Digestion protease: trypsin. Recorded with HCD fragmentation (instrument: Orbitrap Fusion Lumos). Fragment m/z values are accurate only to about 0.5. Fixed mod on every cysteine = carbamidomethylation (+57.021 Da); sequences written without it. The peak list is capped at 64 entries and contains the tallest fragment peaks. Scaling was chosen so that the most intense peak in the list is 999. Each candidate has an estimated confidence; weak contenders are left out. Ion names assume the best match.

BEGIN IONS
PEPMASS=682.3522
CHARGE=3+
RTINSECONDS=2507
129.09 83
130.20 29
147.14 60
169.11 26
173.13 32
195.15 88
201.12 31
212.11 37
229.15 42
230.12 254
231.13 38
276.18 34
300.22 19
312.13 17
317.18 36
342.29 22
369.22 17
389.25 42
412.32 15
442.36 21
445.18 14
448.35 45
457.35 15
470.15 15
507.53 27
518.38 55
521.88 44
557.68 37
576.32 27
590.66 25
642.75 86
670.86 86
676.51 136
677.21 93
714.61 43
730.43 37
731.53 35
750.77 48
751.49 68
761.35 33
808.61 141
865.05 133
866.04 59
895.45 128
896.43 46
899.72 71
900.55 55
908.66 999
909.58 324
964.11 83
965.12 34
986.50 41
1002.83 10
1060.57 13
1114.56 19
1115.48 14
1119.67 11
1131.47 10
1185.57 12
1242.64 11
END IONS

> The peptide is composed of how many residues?
Residue count: 17.

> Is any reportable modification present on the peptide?
None.

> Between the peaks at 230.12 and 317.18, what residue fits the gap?
The gap equals 87.06 and corresponds to serine (S), which has a residue mass of 87.03.

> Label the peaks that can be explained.
- 147.14: y1 +K
- 276.18: y2 +E
- 389.25: y3 +L
- 195.15: y3^2+
- 518.38: y4 +E
- 730.43: y6 +VL
- 986.50: y8 +QQ
- 1114.56: y9 +K
- 1242.64: y10 +Q
- 750.77: y12^2+ +EE
- 808.61: y13^2+ +D
- 865.05: y14^2+ +L
- 908.66: y15^2+ +S
- 230.12: b2 +TQ
- 317.18: b3 +S
- 129.09: y1-H2O
- 642.75: y16-H2O^3+
- 212.11: b2-H2O
- 676.51: parent-H2O^3+
- 1115.48: y9 13C

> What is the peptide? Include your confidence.
TQSLDEEQKQQVLELEK
Certainty: very high, 99%
Competing matches: none in contention